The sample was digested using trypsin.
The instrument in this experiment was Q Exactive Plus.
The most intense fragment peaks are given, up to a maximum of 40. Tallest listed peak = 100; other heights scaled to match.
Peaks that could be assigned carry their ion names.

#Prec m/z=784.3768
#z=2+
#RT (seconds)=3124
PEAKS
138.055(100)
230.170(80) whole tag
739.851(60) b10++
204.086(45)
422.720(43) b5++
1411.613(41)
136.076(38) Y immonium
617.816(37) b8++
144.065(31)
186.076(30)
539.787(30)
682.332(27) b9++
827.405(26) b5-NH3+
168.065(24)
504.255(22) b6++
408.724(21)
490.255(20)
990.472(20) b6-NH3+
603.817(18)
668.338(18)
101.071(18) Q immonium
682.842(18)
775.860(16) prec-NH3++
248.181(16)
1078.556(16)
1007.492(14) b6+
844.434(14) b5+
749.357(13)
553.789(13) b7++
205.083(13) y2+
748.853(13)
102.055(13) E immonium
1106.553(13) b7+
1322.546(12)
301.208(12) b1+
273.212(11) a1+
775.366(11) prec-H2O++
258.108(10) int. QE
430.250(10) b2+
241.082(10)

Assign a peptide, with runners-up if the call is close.
(tmt)-AEREEYVQEDA [99%]

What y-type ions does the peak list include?
y2.

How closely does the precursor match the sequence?
The m/z should be 784.3755 in theory, so the error is +1.6 ppm.

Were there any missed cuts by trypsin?
1, C-terminal to R3.

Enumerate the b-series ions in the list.
b1, b2, b5, b6, b7, b8, b9 and b10.